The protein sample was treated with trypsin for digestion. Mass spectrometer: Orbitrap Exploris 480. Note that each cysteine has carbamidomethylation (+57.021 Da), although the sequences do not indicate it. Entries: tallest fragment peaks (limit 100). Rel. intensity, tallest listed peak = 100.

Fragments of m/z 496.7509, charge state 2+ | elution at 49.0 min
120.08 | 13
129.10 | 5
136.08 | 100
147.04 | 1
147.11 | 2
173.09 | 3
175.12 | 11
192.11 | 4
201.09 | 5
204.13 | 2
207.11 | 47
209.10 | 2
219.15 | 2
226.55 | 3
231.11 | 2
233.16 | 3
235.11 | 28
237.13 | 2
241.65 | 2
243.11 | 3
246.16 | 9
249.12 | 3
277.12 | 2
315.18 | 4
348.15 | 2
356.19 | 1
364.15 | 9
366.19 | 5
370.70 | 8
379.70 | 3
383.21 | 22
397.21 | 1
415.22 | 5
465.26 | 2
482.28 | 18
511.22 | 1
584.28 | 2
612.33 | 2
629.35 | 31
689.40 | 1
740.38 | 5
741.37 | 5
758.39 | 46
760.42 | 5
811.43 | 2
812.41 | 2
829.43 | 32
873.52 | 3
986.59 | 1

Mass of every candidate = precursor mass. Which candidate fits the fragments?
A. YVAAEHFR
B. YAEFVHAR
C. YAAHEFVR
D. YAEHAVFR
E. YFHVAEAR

Option B.

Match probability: 99%
Peak labels: [(120.08, "F immonium"), (136.08, "Y immonium"), (173.09, "internal AE-CO"), (175.12, "y1"), (201.09, "internal AE"), (207.11, "a2"), (209.10, "internal HA"), (235.11, "b2"), (237.13, "internal VH"), (241.65, "y4²⁺"), (246.16, "y2"), (249.12, "internal EF-CO"), (277.12, "internal EF"), (315.18, "y5²⁺"), (348.15, "internal AEF"), (364.15, "b3"), (366.19, "y3-NH3"), (370.70, "y6-H2O²⁺"), (379.70, "y6²⁺"), (383.21, "y3"), (415.22, "y7²⁺"), (465.26, "y4-NH3"), (482.28, "y4"), (511.22, "b4"), (612.33, "y5-NH3"), (629.35, "y5"), (740.38, "y6-H2O"), (741.37, "y6-NH3"), (758.39, "y6"), (811.43, "y7-H2O"), (812.41, "y7-NH3"), (829.43, "y7")]